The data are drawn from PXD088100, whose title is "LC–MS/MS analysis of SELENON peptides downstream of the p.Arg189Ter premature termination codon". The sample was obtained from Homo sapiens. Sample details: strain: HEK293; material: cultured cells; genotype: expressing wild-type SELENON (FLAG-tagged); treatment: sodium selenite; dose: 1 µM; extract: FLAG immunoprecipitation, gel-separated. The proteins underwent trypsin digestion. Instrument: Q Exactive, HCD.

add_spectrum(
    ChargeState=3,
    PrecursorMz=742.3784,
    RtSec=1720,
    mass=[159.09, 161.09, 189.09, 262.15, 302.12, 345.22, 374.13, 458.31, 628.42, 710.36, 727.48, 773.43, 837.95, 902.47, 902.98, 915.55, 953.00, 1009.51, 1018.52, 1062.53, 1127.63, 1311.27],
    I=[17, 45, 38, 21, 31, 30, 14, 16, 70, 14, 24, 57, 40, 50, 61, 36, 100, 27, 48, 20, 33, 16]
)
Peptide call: TSMTEEYRVPDGMVGLIIGR picked at isotope +1
How sure: 90%
Modified residues: none | Chemical formula: C95H158N26O31S2 | Calculated mass: 2223.1028 Da | Neutral mass: 2224.113 Da (M+1 peak) | Stretches of unproven order: T1-S2, Y7-V9, P10-D11, G12-M13, G15-L16, I18-R20
Ions assigned: 161.09: a2; 189.09: b2; 302.12: b3-H2O; 345.22: y3; 458.31: y4; 628.42: y6; 727.48: y7; 773.43: y14 2+; 837.95: y15 2+; 902.47: y16 2+; 902.98: y16 2+ M+1; 915.55: y9; 953.00: y17 2+; 1009.51: y18-H2O 2+; 1018.52: y18 2+; 1127.63: y11